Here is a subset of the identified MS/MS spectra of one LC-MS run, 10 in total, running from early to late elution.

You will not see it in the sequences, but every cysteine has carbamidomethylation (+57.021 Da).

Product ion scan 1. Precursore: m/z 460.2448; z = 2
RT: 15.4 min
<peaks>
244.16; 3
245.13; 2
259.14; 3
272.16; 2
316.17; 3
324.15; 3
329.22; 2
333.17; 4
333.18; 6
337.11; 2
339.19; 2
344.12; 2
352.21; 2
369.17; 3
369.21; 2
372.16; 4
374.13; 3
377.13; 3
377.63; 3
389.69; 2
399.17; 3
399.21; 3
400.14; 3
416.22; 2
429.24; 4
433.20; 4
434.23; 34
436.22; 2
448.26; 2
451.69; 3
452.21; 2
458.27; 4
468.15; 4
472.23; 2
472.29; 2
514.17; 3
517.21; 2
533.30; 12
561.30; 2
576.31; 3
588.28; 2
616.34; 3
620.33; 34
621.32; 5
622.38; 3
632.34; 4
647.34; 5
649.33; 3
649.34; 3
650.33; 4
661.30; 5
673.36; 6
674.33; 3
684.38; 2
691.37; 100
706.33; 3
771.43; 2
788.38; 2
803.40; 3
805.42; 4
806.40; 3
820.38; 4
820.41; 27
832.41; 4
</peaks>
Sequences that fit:
- VEASVTASR (very strong)
Formula: C37H66N12O15
Explained intensity: 59%
Bonds covered: 6 of 8
Protein: Ferrichrome-iron receptor (CCNA_01856, A0A0H3C999)
Taxon: Caulobacter vibrioides
Order not shown by the fragments: A7-R9
Ion assignments: 245.13 y2-NH3 | 272.16 a3 | 333.18 y3 | 369.17 b4-H2O | 416.22 y4-H2O | 434.23 y4 | 533.30 y5 | 620.33 y6 | 673.36 y7-H2O | 691.37 y7 | 820.41 y8

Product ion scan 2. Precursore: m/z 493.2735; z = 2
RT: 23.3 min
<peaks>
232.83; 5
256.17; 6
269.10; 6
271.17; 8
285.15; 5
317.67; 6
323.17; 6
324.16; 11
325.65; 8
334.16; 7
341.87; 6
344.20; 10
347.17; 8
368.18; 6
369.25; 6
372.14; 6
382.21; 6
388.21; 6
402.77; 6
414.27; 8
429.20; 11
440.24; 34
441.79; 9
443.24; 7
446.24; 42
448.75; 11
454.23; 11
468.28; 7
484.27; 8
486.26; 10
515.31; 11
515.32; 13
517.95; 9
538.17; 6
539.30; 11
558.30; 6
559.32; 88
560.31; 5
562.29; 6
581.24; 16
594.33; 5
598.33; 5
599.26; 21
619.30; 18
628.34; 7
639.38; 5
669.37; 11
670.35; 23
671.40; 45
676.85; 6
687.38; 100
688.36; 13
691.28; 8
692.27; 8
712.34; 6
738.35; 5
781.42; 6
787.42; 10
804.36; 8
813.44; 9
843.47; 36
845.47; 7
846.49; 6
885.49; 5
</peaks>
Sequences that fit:
- AAGVQLVDGR (very strong)
Formula: C41H72N14O14
Explained intensity: 42%
Bonds covered: 5 of 9
Protein: Pyridine nucleotide-disulfide oxidoreductase domain-containing protein 2 (CCNA_03221, A0A0H3CEC1)
Taxon: Caulobacter vibrioides
Order not shown by the fragments: G3-V4, D8-R10
Ion assignments: 285.15 internal-GVQ | 344.20 y6^2 | 347.17 y3 | 446.24 y4 | 448.75 y9-H2O^2 | 484.27 parent-H2O^2 | 559.32 y5 | 639.38 b7 | 669.37 y6-H2O | 670.35 y6-NH3 | 687.38 y6 | 843.47 y8

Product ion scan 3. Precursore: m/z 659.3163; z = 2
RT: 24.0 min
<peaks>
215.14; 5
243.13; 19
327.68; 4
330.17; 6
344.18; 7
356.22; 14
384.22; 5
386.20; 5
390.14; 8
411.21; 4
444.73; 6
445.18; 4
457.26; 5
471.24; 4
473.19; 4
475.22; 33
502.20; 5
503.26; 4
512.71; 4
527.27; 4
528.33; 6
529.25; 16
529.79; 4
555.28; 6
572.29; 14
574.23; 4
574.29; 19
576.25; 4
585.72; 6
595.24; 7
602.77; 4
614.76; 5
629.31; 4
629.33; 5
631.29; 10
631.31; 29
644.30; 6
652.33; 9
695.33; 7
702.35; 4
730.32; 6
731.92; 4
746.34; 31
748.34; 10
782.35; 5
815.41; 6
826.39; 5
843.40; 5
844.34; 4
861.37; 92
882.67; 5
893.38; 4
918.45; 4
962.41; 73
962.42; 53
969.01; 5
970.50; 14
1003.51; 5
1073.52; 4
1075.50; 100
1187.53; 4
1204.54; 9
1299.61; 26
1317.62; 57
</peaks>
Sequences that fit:
- IEITDDGVGQDR (very strong)
Formula: C53H88N16O23
Explained intensity: 63%
Bonds covered: 8 of 11
Protein: Photosensory histidine protein kinase LovK (lovK, A0A0H3C379)
Taxon: Caulobacter vibrioides
Order not shown by the fragments: G9-R12
Ion assignments: 215.14 a2 | 243.13 b2 | 330.17 internal-ITD | 344.18 internal-EIT | 356.22 b3 | 457.26 b4 | 475.22 y4 | 529.25 y10-H2O^2 | 572.29 b5 | 574.29 y5 | 602.77 y11^2 | 631.31 y6 | 746.34 y7 | 815.41 a8 | 843.40 b8 | 844.34 y8-NH3 | 861.37 y8 | 962.42 y9 | 1075.50 y10 | 1187.53 y11-NH3 | 1204.54 y11 | 1317.62 parent

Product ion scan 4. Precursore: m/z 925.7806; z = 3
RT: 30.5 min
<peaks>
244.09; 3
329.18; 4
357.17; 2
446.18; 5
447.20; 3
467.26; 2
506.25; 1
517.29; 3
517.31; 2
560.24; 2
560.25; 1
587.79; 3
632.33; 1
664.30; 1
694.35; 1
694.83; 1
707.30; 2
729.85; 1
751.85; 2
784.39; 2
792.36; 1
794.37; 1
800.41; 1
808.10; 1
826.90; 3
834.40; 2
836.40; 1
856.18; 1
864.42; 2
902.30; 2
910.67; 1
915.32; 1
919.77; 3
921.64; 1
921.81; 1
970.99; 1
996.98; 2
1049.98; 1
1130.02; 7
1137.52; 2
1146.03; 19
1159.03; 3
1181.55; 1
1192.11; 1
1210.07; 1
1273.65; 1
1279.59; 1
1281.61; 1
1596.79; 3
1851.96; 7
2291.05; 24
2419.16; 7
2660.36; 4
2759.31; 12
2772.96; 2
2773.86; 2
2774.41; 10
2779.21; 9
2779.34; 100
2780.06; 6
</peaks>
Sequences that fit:
- DAGLKPSDINYVNAHGTSTMADGIEAK (very strong)
Formula: C117H187N33O43S
Explained intensity: 33%
Bonds covered: 14 of 26
Protein: 3-oxoacyl-[acyl-carrier-protein] synthase 2 (CCNA_01750, A0A0H3CA77)
Taxon: Caulobacter vibrioides
Order not shown by the fragments: D1-G3, P6-D8, I9-N10, H15-G16, T17-T19, M20-A21, G23-E25, A26-K27
Ion assignments: 244.09 b3 | 329.18 y3-H2O | 357.17 b4 | 467.26 b5-H2O | 506.25 b10^2 | 517.29 y5 | 587.79 b11^2 | 632.33 y6 | 694.35 b13^2 | 694.83 y14^2 | 729.85 b14^2 | 751.85 y15^2 | 784.39 b8 | 826.90 b16^2 | 834.40 y8 | 919.77 parent-H2O^3 | 1130.02 b22^2 | 1137.52 y22-NH3^2 | 1146.03 y22^2 | 1210.07 y23^2 | 1273.65 b12 | 1279.59 b25^2 | 2291.05 y22 | 2419.16 y23

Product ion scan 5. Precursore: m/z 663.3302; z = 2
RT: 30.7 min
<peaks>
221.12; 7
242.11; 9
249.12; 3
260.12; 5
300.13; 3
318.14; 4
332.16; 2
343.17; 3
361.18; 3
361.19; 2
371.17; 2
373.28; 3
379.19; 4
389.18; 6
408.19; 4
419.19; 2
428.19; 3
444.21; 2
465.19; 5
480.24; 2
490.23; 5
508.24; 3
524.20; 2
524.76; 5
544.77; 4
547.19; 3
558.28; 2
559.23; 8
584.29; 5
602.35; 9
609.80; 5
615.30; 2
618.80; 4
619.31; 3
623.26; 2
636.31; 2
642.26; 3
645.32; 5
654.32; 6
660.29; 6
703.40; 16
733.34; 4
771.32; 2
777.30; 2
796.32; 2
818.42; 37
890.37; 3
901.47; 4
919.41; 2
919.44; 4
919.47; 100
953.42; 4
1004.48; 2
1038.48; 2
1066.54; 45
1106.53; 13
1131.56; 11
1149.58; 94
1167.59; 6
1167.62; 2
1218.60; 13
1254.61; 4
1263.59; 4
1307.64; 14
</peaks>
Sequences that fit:
- ASTFTDTNDILK (very strong)
Formula: C57H92N14O22
Explained intensity: 68%
Bonds covered: 8 of 11
Protein: TonB-dependent outer membrane receptor (CCNA_01149, A0A0H3C8R7)
Taxon: Caulobacter vibrioides
Order not shown by the fragments: N8-D9, I10-K12
Ion assignments: 242.11 b3-H2O | 260.12 b3 | 373.28 y3 | 389.18 b4-H2O | 465.19 internal-TFTD | 480.24 a5 | 490.23 b5-H2O | 508.24 b5 | 524.76 y9-H2O^2 | 584.29 y10^2 | 602.35 y5 | 618.80 y11-H2O^2 | 623.26 b6 | 654.32 parent-H2O^2 | 703.40 y6 | 818.42 y7 | 901.47 y8-H2O | 919.47 y8 | 1066.54 y9 | 1149.58 y10-H2O | 1167.59 y10 | 1254.61 y11

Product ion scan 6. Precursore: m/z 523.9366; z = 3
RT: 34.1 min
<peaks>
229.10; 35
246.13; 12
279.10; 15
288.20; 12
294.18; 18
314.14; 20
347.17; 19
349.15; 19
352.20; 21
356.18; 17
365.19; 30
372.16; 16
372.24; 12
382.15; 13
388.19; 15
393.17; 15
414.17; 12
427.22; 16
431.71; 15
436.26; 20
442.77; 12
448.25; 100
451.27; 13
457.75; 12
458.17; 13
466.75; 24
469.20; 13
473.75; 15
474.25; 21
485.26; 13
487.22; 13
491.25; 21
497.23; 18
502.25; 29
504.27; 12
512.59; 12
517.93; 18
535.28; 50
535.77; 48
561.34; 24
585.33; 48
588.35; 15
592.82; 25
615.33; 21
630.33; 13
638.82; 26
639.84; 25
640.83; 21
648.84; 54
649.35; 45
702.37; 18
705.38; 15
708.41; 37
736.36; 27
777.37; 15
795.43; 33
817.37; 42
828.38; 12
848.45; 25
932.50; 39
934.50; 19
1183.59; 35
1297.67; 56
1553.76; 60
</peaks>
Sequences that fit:
- CINIHHSFLPGFK (very strong)
Formula: C73H108N20O17S
Explained intensity: 36%
Bonds covered: 9 of 12
Protein: Formyltetrahydrofolate deformylase (purU, A0A0H3CE68)
Taxon: Caulobacter vibrioides
Order not shown by the fragments: N3-I4, P10-G11, F12-K13
Ion assignments: 246.13 a2 | 294.18 y2 | 372.16 internal-HSF | 388.19 b6^2 | 431.71 b7^2 | 448.25 y4 | 457.75 y8-H2O^2 | 466.75 y8^2 | 502.25 internal-NIHH | 517.93 parent-H2O^3 | 535.28 y9^2 | 561.34 y5 | 638.82 b11^2 | 639.84 y11-H2O^2 | 648.84 y11^2 | 705.38 y12^2 | 708.41 y6 | 795.43 y7 | 932.50 y8

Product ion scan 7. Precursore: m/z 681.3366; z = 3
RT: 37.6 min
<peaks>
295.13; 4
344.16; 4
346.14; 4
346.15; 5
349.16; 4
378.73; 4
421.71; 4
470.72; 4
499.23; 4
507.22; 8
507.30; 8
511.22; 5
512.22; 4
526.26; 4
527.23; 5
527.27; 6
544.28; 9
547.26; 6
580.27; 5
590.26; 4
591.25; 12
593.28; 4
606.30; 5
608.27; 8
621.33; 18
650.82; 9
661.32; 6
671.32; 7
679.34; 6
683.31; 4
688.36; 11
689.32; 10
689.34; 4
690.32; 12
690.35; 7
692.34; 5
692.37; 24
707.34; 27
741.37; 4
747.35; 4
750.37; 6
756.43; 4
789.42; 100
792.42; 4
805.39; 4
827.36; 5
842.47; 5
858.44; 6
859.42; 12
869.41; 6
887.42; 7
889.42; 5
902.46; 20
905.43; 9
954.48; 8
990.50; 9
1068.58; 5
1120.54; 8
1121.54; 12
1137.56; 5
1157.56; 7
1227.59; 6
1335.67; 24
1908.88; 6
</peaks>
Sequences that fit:
- VTGTNAYPTFSNPANFNVK (strong)
Formula: C92H136N24O29
Explained intensity: 49%
Bonds covered: 8 of 18
Protein: TonB-dependent receptor (CCNA_03248, A0A0H3CB68)
Taxon: Caulobacter vibrioides
Order not shown by the fragments: V1-A6, P8-T9, S11-N12, F16-K19
Ion assignments: 344.16 internal-GTNA | 507.30 y4 | 526.26 b6-H2O | 544.28 b6 | 621.33 y5 | 689.32 b7-H2O | 692.37 y6 | 707.34 b7 | 741.37 y13-NH3^2 | 789.42 y7 | 887.42 b9-H2O | 905.43 b9 | 990.50 y9 | 1120.54 y10-NH3 | 1121.54 b11-H2O | 1137.56 y10 | 1335.67 y12

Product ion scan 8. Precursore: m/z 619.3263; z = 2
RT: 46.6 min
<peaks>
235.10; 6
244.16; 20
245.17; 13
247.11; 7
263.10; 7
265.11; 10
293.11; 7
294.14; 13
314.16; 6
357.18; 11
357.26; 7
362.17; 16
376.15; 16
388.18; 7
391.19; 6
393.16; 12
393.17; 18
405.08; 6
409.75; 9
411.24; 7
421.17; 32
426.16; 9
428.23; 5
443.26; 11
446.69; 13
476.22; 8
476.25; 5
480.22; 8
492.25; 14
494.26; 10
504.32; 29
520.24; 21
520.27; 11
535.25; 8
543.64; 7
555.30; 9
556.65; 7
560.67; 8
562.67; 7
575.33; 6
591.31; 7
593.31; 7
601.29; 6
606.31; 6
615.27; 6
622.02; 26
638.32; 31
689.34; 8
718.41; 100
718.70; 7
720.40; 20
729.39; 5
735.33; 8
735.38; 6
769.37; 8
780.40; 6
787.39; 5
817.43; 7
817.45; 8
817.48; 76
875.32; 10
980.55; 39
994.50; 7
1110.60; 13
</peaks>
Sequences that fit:
- GAEYVVDFLPK (very strong)
Formula: C59H88N12O17
Explained intensity: 40%
Bonds covered: 6 of 10
Protein: Nitrogen regulatory protein P-II (glnB, A0A0H3C8U4)
Taxon: Caulobacter vibrioides
Order not shown by the fragments: G1-A2, V6-D7, F8-L9, P10-K11
Ion assignments: 244.16 y2 | 421.17 b4 | 504.32 y4 | 520.24 b5 | 555.30 y9^2 | 601.29 b6-H2O | 718.41 y6 | 817.48 y7 | 980.55 y8 | 994.50 b9

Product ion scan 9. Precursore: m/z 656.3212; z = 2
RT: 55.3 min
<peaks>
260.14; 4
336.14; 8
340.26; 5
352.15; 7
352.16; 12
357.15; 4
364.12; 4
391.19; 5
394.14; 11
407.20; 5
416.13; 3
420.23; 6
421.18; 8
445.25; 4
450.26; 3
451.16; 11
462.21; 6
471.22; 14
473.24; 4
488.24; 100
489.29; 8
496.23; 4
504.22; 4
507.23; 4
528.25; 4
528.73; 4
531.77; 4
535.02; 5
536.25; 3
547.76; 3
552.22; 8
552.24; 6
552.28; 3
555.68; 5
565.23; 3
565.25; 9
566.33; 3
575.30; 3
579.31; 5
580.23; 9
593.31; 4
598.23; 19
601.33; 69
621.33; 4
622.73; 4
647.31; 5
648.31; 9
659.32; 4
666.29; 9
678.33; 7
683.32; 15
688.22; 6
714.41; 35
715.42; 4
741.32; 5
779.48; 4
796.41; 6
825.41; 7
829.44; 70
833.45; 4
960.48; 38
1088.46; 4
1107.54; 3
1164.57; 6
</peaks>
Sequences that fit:
- FGFMDLIPTDR (very strong)
Formula: C60H90N14O17S
Explained intensity: 62%
Bonds covered: 8 of 10
Protein: Formamidopyrimidine-DNA glycosylase (mutM, B8GVY4)
Taxon: Caulobacter vibrioides
Order not shown by the fragments: T9-R11
Ion assignments: 352.16 b3 | 391.19 y3 | 394.14 internal-FMD | 451.16 internal-GFMD | 471.22 y4-NH3 | 488.24 y4 | 580.23 b5-H2O | 598.23 b5 | 601.33 y5 | 647.31 parent-H2O^2 | 714.41 y6 | 829.44 y7 | 960.48 y8 | 1107.54 y9 | 1164.57 y10

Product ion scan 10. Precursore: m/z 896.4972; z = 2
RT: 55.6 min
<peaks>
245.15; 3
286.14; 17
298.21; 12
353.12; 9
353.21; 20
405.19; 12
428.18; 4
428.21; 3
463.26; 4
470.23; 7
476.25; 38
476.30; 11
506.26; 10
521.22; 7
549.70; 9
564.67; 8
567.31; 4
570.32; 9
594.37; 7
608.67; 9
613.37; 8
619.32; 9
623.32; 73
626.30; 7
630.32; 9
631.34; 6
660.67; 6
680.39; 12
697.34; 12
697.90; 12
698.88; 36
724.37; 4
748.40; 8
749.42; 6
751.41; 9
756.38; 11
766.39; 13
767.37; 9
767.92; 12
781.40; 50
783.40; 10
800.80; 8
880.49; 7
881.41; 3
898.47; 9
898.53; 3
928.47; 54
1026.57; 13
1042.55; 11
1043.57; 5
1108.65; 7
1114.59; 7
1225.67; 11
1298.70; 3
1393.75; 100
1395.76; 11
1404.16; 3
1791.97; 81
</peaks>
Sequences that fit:
- DLGIPAIAIFPHIDGSR (strong)
Formula: C82H130N22O23
Explained intensity: 40%
Bonds covered: 7 of 16
Protein: Delta-aminolevulinic acid dehydratase (CCNA_01409, A0A0H3C809)
Taxon: Caulobacter vibrioides
Order not shown by the fragments: D1-G3, P5-A6, A8-I9, H12-R17
Ion assignments: 286.14 b3 | 298.21 internal-IAI | 567.31 b6 | 680.39 b7 | 781.40 y7 | 928.47 y8 | 1108.65 b11 | 1225.67 y11 | 1393.75 y13 | 1791.97 parent

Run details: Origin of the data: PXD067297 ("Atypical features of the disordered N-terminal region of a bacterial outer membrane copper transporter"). Origin (species): Caulobacter vibrioides NA1000. Digested with trypsin. Instrument = timsTOF Pro.